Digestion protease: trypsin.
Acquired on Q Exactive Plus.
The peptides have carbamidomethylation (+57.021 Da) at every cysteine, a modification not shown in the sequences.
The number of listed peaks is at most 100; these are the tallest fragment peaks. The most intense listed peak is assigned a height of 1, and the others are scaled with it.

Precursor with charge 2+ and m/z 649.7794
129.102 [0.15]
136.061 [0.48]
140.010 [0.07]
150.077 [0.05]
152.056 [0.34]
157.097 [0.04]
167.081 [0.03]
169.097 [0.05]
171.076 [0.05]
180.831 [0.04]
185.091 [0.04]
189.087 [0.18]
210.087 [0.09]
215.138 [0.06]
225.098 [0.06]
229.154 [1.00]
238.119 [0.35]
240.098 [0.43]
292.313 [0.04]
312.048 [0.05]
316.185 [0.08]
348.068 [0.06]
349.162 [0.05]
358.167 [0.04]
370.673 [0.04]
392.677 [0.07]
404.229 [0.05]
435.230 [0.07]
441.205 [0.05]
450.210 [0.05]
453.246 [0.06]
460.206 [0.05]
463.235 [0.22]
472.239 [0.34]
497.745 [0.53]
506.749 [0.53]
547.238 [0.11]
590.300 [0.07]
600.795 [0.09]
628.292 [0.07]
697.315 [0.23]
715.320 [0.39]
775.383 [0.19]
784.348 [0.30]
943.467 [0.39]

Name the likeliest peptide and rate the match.
#1 STS[+79.9663]PAGQHHSPI (confidence 99%)

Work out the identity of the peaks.
229.154 = y2, 506.749 = y10-H3PO4^2, 943.467 = y9, 472.239 = y9^2, 463.235 = y9-H2O^2, 775.383 = y7, 189.087 = b2, 600.795 = p-H3PO4^2, 316.185 = y3, 628.292 = int. PAGQHH, 435.230 = y4-H2O, 590.300 = y5, 225.098 = int. HS, 453.246 = y4, 171.076 = b2-H2O, 169.097 = int. PA, 460.206 = int. GQHH, 157.097 = int. SP-CO, 185.091 = int. SP, 167.081 = int. SP-H2O

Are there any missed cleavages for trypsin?
No.

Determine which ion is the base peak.
The peak at m/z 229.154 comes from y2, that is, the last 2 residues (PI), charge 1+.

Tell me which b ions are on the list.
b2.